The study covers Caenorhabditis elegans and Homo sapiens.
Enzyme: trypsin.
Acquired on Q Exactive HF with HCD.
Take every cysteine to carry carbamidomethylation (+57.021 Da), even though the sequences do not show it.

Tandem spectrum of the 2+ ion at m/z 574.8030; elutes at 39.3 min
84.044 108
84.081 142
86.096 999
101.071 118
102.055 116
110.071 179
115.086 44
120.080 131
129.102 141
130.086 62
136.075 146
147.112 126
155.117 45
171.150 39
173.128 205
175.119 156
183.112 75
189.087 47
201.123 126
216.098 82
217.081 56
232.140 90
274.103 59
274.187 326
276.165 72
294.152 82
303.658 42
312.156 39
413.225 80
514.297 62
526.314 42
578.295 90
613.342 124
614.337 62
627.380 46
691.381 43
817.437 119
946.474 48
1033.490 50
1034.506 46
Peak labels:
147.112  y1
578.295  y5
691.381  y6
201.123  b2
129.102  y1-H2O
130.086  y1-NH3
514.297  y5-CH4SO
627.380  y6-CH4SO
183.112  b2-H2O
312.156  b3-NH3
173.128  a2
84.044  E-H2O immonium
84.081  K-NH3 immonium
86.096  L/I immonium
101.071  Q immonium
102.055  E immonium
Candidates: {"ISQEIGNLM[Oxidation]K": "confident, 99%"}
PTMs: oxidation on M9
Error: +0.6 ppm
Cleavages seen: 4 of 9
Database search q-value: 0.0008
From protein: Prolyl 3-hydroxylase 1 (P3H1, Q32P28)
Protein's organism: Homo sapiens
Residues whose order the peaks leave open: I1-S2, Q3-E4, G6-M9